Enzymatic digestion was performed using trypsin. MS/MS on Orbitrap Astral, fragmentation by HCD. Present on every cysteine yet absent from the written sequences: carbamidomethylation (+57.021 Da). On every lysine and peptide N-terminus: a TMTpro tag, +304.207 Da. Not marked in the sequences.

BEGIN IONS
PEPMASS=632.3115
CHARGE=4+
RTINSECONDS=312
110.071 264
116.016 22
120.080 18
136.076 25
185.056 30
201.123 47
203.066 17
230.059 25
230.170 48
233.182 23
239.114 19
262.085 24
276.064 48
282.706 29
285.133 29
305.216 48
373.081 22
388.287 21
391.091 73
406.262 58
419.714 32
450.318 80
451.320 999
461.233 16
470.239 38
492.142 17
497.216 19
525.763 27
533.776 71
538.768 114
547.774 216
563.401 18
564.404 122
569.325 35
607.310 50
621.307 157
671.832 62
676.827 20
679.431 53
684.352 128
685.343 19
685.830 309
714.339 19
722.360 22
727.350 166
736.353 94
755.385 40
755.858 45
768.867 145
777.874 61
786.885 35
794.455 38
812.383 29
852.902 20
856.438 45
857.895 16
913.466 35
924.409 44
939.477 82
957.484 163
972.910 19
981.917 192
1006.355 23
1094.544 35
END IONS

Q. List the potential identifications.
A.
  TYDATTHFETTCDDIK	99%

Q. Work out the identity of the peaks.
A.
110.071	immonium H
120.080	immonium F
136.076	immonium Y
239.114	int(TH)
262.085	int(TC)
276.064	int(CD)
282.706	y2 2+
285.133	int(HF)
305.216	cleaved tag
391.091	int(CDD)
406.262	b1
451.320	y1
492.142	int(TCDD)
538.768	b7-H2O 2+
547.774	b7 2+
564.404	y2
569.325	b2
621.307	b8 2+
676.827	b9-H2O 2+
679.431	y3
684.352	b3
685.830	b9 2+
727.350	b10-H2O 2+
736.353	b10 2+
755.385	b4
777.874	b11-H2O 2+
786.885	b11 2+
794.455	y4
856.438	b5
857.895	b12-H2O 2+
924.409	b13 2+
939.477	b6-H2O
957.484	b6
972.910	b14-H2O 2+
981.917	b14 2+
1094.544	b7

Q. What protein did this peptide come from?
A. Rab GDP dissociation inhibitor beta (GDI2, P50395), residues 403 to 418.

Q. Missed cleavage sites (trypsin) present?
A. None present.

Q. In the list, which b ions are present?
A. b1, b2, b3, b4, b5, b6, b7, b8, b9, b10, b11, b13 and b14.